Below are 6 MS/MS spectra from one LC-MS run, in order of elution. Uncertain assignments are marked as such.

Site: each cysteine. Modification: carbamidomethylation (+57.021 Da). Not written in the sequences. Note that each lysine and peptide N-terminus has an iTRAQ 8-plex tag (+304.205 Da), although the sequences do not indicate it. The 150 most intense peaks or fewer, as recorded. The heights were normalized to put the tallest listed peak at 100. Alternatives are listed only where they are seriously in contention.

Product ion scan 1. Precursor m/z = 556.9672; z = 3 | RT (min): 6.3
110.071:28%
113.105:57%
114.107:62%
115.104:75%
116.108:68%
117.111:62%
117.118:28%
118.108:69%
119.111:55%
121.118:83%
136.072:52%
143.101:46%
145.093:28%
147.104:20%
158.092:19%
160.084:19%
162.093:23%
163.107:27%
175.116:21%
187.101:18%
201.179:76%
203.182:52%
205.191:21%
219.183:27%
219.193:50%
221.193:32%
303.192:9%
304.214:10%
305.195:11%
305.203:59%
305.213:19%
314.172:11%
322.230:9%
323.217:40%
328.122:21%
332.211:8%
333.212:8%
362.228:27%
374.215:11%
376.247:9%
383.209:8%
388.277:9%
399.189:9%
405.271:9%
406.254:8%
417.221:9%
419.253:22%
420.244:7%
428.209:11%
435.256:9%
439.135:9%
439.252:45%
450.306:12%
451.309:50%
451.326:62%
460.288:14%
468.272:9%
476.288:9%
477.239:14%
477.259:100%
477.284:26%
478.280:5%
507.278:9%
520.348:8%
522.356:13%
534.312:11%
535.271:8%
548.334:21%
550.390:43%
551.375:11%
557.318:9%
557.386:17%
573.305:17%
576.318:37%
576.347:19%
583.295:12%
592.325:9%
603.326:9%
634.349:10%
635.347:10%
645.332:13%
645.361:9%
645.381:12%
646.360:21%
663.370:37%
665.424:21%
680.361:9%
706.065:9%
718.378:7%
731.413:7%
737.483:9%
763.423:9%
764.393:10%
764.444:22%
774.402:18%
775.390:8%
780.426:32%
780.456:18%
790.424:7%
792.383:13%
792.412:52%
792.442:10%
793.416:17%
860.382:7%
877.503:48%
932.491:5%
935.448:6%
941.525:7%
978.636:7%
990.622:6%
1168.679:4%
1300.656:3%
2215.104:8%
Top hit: GDVSEPN[Deamidated]DVK (probable, 90%)
Bonds covered: 8 of 9
Annotation:
- 113.11: reporter
- 114.11: reporter
- 115.10: reporter
- 116.11: reporter
- 117.11: reporter
- 117.12: reporter
- 118.11: reporter
- 119.11: reporter
- 121.12: reporter
- 305.21: cleaved tag
- 333.21: y3++
- 362.23: b1
- 439.25: y5++
- 451.33: y1
- 477.26: b2
- 548.33: a3
- 550.39: y2
- 645.33: y9-H2O++
- 645.36: b4-H2O
- 663.37: b4
- 665.42: y3
- 763.42: y4-NH3
- 774.40: b5-H2O
- 780.43: y4
- 792.41: b5
- 793.42: b5 isotope
- 877.50: y5

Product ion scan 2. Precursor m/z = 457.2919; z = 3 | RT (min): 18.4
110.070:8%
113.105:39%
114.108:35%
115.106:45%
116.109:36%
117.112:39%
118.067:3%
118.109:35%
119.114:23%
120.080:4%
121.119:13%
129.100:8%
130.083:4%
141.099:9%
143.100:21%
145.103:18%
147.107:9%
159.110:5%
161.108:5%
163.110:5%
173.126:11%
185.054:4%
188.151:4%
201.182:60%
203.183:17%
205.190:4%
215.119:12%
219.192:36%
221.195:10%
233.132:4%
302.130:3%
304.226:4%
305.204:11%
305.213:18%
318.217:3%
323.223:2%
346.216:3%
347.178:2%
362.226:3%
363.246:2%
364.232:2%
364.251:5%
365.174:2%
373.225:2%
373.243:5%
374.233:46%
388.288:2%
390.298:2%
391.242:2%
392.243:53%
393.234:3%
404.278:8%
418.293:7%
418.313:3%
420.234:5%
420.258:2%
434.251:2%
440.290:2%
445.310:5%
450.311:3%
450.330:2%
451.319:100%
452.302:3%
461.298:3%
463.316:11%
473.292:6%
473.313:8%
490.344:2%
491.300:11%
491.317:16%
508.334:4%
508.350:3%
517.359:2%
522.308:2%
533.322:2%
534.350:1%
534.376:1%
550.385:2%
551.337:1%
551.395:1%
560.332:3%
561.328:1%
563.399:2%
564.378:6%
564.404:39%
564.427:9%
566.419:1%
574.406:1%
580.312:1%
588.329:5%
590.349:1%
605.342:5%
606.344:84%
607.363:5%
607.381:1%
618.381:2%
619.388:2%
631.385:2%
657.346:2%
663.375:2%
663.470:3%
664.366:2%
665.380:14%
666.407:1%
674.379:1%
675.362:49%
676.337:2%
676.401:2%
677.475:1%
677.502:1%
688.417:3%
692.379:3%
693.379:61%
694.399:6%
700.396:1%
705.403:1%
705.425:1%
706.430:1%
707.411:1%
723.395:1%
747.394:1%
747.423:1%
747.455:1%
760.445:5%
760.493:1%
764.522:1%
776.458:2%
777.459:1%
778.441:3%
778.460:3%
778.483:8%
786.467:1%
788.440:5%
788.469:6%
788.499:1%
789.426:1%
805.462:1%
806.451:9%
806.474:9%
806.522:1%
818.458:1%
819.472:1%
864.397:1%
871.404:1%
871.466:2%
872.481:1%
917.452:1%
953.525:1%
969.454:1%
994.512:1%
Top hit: VSN[Deamidated]SILK (probable, 90%)
Bonds covered: 6 of 6
Annotation:
- 113.11: reporter
- 114.11: reporter
- 115.11: reporter
- 116.11: reporter
- 117.11: reporter
- 118.11: reporter
- 119.11: reporter
- 121.12: reporter
- 305.21: cleaved tag
- 404.28: b1
- 451.32: y1
- 463.32: a2
- 473.31: b2-H2O
- 491.32: b2
- 564.40: y2
- 588.33: b3-H2O
- 606.34: b3
- 665.38: a4
- 675.36: b4-H2O
- 676.34: b4-NH3
- 677.50: y3
- 693.38: b4
- 764.52: y4
- 778.46: a5
- 788.44: b5-H2O
- 789.43: b5-NH3
- 806.45: b5

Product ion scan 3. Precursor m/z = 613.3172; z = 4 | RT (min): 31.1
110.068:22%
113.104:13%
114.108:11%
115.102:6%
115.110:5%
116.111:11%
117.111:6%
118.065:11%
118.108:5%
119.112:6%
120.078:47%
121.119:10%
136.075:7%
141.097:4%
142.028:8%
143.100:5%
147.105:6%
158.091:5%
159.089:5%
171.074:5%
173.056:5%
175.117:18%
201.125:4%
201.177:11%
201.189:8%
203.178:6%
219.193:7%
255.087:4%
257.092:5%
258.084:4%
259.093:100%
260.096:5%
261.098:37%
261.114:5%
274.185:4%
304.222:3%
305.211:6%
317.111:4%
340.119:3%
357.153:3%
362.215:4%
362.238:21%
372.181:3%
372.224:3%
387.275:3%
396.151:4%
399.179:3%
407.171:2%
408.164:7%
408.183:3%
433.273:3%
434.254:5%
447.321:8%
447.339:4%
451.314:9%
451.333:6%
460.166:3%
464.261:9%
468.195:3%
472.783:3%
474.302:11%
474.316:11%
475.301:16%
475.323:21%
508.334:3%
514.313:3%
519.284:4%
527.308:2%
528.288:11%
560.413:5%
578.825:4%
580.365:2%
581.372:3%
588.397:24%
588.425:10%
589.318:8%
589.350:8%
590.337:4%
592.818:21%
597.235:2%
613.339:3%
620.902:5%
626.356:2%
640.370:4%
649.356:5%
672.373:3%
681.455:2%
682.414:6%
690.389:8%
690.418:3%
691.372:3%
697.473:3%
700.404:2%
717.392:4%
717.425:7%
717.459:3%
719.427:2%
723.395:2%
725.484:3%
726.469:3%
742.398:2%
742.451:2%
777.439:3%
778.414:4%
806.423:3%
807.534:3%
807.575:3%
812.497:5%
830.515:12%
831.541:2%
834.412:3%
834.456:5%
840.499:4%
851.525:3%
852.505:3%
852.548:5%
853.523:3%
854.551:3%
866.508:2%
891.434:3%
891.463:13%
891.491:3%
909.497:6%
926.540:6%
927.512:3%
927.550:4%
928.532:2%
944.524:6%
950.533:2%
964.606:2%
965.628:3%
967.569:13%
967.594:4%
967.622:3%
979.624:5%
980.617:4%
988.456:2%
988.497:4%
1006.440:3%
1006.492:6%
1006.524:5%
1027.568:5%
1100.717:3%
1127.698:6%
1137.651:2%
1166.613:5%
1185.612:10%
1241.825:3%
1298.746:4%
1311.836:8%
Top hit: GLLHSDQELFNGGSTDSLVR picked at isotope +1 (likely, 80%); GLLHSDQQ[Deamidated]LFN[Deamidated]GGSTDSIVR (unlikely, 5%)
Annotation, assuming the first:
- 110.07: imm. H
- 113.10: reporter
- 114.11: reporter
- 115.10: reporter
- 115.11: reporter
- 116.11: reporter
- 117.11: reporter
- 118.11: reporter
- 119.11: reporter
- 121.12: reporter
- 158.09: y1-NH3
- 175.12: y1
- 274.19: y2
- 305.21: cleaved tag
- 362.24: b1
- 387.28: y3
- 447.32: a2
- 460.17: int SDQE
- 464.26: b6++
- 474.30: y4
- 475.32: b2
- 519.28: b7-H2O++
- 528.29: b7++
- 560.41: a3
- 588.40: b3
- 592.82: b8++
- 649.36: b9++
- 672.37: y6-H2O
- 690.39: y6
- 812.50: b5
- 891.46: y9
- 909.50: b6-H2O
- 927.51: b6
- 988.46: y10-NH3
- 988.50: b16++
- 1166.61: b8-H2O

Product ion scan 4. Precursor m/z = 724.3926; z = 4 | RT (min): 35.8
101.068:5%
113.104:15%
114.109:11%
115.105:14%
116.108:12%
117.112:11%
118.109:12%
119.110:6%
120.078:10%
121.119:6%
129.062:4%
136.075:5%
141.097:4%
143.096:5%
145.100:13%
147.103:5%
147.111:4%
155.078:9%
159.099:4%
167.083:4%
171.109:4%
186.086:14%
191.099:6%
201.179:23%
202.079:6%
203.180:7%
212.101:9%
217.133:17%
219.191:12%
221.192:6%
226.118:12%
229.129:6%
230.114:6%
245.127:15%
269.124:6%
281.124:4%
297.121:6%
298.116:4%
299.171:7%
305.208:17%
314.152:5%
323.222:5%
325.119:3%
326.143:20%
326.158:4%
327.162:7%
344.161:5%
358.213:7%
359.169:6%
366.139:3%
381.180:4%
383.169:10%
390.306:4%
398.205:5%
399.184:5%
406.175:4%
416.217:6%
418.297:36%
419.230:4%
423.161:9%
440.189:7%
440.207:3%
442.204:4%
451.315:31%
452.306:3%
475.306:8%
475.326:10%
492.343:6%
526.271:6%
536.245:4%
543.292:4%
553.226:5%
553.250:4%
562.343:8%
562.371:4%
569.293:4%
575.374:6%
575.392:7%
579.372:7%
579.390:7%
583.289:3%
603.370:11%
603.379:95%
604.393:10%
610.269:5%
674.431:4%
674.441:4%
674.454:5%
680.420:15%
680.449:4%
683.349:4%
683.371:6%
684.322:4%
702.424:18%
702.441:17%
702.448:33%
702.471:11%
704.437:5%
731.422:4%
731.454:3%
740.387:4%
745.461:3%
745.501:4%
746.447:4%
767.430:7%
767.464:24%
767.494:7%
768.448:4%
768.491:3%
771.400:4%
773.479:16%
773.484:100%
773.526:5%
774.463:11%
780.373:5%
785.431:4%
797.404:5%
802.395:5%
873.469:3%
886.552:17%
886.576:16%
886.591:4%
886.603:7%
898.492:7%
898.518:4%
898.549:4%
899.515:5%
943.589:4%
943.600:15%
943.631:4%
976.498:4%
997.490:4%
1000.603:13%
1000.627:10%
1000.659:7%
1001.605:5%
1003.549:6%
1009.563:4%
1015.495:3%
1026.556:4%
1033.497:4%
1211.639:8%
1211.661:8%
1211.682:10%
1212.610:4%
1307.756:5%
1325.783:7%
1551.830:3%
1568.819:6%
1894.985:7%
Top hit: IGQVAIGGPGGNPFLGQQMSTQK picked at isotope +1 (likely, 65%); IGQVAIGGPGGN[Deamidated]PFLGQQMSTQK (unlikely, 15%)
Annotation, assuming the first:
- 113.10: reporter
- 114.11: reporter
- 115.11: reporter
- 116.11: reporter
- 117.11: reporter
- 118.11: reporter
- 119.11: reporter
- 121.12: reporter
- 186.09: int GQ
- 217.13: int PF-CO
- 230.11: int TQ
- 245.13: int PF
- 269.12: int GNP
- 299.17: int QVA
- 358.21: int PFL
- 390.31: a1
- 418.30: b1
- 451.32: y1
- 475.33: b2
- 543.29: int PFLGQ
- 562.34: y2-NH3
- 569.29: y7-NH3++
- 575.37: a3
- 579.37: y2
- 603.38: b3
- 674.45: a4
- 680.42: y3
- 702.45: b4
- 767.46: y4
- 773.48: b5
- 886.58: b6
- 898.49: y5
- 943.60: b7
- 1000.60: b8
- 1001.61: b8 isotope
- 1026.56: y6
- 1211.64: y8
- 1211.68: b11
- 1307.76: b12-H2O
- 1551.83: b14-H2O
- 1568.82: y11

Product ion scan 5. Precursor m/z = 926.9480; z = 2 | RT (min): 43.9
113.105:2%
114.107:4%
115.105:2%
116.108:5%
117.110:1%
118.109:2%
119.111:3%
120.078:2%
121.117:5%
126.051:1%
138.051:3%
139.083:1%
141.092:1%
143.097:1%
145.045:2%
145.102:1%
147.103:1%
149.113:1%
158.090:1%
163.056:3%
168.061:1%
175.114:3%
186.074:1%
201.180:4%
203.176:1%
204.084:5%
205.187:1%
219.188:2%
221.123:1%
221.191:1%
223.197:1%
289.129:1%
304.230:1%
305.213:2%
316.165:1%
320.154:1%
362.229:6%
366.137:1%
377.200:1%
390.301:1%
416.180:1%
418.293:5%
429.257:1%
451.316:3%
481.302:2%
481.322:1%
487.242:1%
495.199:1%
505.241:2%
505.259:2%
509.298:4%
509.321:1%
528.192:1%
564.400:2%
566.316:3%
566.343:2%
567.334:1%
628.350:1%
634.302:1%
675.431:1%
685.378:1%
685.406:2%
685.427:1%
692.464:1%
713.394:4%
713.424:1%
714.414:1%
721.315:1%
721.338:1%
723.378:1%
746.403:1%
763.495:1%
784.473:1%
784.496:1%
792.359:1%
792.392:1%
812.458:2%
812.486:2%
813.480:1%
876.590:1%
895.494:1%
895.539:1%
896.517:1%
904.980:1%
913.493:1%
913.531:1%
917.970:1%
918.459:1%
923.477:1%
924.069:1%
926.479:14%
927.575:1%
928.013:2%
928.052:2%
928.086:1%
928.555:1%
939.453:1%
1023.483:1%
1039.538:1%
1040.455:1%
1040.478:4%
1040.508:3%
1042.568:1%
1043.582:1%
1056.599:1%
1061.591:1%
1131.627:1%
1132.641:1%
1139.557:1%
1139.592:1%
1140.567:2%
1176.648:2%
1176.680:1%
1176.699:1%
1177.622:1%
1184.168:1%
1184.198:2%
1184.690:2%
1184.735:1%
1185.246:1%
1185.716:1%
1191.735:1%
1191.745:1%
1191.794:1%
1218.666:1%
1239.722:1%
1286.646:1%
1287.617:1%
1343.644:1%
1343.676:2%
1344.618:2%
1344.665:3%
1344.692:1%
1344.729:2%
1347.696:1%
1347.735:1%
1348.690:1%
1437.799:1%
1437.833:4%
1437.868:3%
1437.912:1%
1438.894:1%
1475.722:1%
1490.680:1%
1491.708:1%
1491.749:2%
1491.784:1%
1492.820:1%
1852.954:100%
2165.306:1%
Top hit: GFGFVTFASEQ[Deamidated]AMR (unlikely, 20%); GFGFVTFASEQAMR picked at isotope +1 (unlikely, 20%)
Annotation, assuming the first:
- 113.11: reporter
- 114.11: reporter
- 115.11: reporter
- 116.11: reporter
- 117.11: reporter
- 118.11: reporter
- 119.11: reporter
- 121.12: reporter
- 158.09: y1-NH3
- 289.13: y2-NH3
- 305.21: cleaved tag
- 362.23: b1
- 377.20: y3
- 481.30: a2
- 509.30: b2
- 566.32: b3
- 713.39: b4
- 812.46: b5
- 895.49: b6-H2O
- 913.49: b6
- 917.97: parent-H2O++
- 918.46: parent-NH3++
- 1042.57: b7-H2O
- 1131.63: b8
- 1287.62: y11
- 1344.62: y12
- 1347.70: b10
- 1348.69: b10 isotope
- 1491.71: y13

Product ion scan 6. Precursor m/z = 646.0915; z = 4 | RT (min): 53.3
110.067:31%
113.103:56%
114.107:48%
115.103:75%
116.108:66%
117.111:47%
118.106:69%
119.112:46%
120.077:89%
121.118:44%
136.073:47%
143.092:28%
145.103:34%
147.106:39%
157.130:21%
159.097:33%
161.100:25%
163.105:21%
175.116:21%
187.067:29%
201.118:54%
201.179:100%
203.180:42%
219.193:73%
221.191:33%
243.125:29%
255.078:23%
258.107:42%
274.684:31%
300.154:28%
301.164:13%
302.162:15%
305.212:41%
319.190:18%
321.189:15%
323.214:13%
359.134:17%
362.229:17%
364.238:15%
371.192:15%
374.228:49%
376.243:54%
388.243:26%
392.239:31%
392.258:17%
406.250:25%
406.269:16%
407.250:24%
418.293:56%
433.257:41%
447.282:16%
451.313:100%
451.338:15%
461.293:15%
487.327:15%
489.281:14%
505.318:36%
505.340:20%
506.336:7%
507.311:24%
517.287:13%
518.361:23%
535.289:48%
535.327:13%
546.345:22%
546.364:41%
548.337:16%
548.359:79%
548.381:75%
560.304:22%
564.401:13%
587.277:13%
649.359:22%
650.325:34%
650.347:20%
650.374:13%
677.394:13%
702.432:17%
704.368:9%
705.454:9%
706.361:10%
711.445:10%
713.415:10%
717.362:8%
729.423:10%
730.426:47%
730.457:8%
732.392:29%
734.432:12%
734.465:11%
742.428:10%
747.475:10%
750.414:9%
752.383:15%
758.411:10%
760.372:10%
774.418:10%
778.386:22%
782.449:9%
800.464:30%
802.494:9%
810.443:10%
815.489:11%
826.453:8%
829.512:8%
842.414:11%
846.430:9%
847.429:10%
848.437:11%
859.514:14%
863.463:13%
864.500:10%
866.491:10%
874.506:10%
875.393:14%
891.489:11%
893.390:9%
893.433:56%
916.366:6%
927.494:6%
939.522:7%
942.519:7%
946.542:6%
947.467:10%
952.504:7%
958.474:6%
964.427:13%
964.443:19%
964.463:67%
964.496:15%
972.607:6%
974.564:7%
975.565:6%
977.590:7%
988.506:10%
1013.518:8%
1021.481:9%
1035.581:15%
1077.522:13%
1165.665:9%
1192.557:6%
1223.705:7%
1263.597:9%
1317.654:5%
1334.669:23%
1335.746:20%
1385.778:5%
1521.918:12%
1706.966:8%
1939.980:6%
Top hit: TEN[Deamidated]QDAIDAAIVGMLADPK (probable, 90%)
Bonds covered: 10 of 18
Annotation:
- 113.10: reporter
- 114.11: reporter
- 115.10: reporter
- 116.11: reporter
- 117.11: reporter
- 118.11: reporter
- 119.11: reporter
- 121.12: reporter
- 274.68: y2++
- 305.21: cleaved tag
- 451.31: y1
- 507.31: a2
- 517.29: b2-H2O
- 548.38: y2
- 650.33: b3
- 734.43: y4
- 760.37: b4-H2O
- 778.39: b4
- 800.46: y13-H2O++
- 829.51: y5-H2O
- 875.39: b5-H2O
- 964.44: b6
- 1035.58: y7
- 1077.52: b7
- 1192.56: b8
- 1263.60: b9

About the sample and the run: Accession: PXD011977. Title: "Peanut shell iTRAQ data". Sample origin: Arachis hypogaea. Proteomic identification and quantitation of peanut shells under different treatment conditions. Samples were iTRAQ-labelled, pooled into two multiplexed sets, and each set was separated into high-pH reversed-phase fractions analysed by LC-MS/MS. Sample conditions: run type: fraction series; material: shell; extract: high-pH reversed-phase peptide fraction; itraq channels: mixed treatment conditions. Digested with trypsin. These spectra were measured on TripleTOF 5600.